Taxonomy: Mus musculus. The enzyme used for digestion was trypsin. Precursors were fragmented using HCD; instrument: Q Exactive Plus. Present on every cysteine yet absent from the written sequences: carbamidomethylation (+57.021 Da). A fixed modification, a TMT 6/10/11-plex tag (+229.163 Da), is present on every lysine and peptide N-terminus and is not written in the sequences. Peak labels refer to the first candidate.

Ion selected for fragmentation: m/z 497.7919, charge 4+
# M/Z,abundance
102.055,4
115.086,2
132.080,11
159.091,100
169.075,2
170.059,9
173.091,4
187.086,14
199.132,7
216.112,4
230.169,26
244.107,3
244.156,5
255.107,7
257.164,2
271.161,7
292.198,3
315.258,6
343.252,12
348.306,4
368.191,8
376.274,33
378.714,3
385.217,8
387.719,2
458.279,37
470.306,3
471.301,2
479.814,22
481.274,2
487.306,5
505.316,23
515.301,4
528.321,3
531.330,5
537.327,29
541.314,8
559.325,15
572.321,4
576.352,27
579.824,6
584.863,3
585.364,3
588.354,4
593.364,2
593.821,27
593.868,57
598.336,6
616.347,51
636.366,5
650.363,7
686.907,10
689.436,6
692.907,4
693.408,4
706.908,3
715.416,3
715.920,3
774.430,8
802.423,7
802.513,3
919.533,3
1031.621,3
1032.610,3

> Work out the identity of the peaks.
376.27 = y_1 +K; 505.32 = y_2 +E; 576.35 = y_3 +A; 689.44 = y_4 +I; 802.51 = y_5 +L; 479.81 = y_6 2+ +R; 537.33 = y_7 2+ +D; 593.87 = y_8 2+ +L; 686.91 = y_9 2+ +W; 715.42 = y_10 2+ +G; 343.25 = b_1 +I; 458.28 = b_2 +D; 559.33 = b_3 +T; 616.35 = b_4 +G; 802.42 = b_5 +W; 593.82 = b_8 2+ +LDR; 650.36 = b_9 2+ +L; 706.91 = b_10 2+ +I; 487.31 = y_2-H2O; 244.16 = y_2-H2O 2+; 471.30 = y_6-NH3 2+; 528.32 = y_7-H2O 2+; 584.86 = y_8-H2O 2+; 541.31 = b_3-H2O; 598.34 = b_4-H2O; 315.26 = a_1; 531.33 = a_3; 588.35 = a_4; 774.43 = a_5; 216.11 = internal GW-CO; 244.11 = internal GW; 385.22 = internal LDR; 102.06 = E immonium; 159.09 = W immonium; 230.17 = cleaved tag; 585.36 = y_8-H2O 2+ isotope; 715.92 = y_10 2+ isotope

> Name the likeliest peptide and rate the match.
IDTGWLDRLIAEK
Match probability: 0.99
Runners-up: none close

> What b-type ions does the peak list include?
b1, b2, b3, b4, b5, b8, b9 and b10.

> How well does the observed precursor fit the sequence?
The m/z calculates to 497.7950, so the error is -6.2 ppm.